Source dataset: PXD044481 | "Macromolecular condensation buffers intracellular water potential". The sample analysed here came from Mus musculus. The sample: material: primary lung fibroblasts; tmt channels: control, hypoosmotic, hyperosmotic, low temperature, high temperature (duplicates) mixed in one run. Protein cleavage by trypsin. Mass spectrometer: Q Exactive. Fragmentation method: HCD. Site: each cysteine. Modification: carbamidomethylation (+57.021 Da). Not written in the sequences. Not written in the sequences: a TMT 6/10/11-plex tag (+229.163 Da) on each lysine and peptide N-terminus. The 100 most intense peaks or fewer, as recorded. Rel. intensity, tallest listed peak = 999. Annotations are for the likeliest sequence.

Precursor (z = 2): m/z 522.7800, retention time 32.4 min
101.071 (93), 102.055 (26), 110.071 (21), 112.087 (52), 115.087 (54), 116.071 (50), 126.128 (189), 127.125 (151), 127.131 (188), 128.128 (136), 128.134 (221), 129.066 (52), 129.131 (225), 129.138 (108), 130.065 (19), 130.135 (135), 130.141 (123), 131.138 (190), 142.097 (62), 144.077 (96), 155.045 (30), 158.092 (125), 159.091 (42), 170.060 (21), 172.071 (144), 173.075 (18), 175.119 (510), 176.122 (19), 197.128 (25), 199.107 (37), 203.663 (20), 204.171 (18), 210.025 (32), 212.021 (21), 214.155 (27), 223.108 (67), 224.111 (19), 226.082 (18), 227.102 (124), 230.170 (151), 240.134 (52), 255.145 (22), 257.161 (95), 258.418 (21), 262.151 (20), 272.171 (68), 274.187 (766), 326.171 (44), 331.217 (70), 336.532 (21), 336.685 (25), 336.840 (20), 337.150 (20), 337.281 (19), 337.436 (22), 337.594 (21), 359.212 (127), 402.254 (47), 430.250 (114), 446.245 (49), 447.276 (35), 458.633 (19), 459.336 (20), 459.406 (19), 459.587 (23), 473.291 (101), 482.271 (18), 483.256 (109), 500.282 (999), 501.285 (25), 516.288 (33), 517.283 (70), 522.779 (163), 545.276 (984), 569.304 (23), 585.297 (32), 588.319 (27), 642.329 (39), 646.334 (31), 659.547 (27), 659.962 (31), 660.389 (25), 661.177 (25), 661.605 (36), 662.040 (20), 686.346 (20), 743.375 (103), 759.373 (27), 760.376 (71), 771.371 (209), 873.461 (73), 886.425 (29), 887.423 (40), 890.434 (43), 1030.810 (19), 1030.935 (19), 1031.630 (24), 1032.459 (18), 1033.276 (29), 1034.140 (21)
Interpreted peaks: 175.119 y1+ | 274.187 y2+ | 500.282 y4+ | 686.346 y6+ | 359.212 b1+ | 430.250 b2+ | 545.276 b3+ | 642.329 b4+ | 771.371 b5+ | 158.092 y1-NH3+ | 257.161 y2-NH3+ | 482.271 y4-H2O+ | 483.256 y4-NH3+ | 331.217 a1+ | 402.254 a2+ | 517.283 a3+ | 743.375 a5+ | 522.779 parent++ | 199.107 int PE-CO | 227.102 int PE | 326.171 int PEV | 102.055 imm. E | 112.087 imm. R-NH3 | 230.170 tag ion | 126.128 reporter | 127.125 reporter | 127.131 reporter | 128.128 reporter | 128.134 reporter | 129.131 reporter | 129.138 reporter | 130.135 reporter | 130.141 reporter | 131.138 reporter | 176.122 y1+ M+1 | 501.285 y4+ M+1
Matches:
1) EADPEVR | high
Modified residues: only the fixed ones; Calculated monoisotopic mass: 1043.5450 Da; Matched intensity: 75%; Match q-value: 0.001; From protein: Importin-4 (Ipo4, Q8VI75); Species: Mus musculus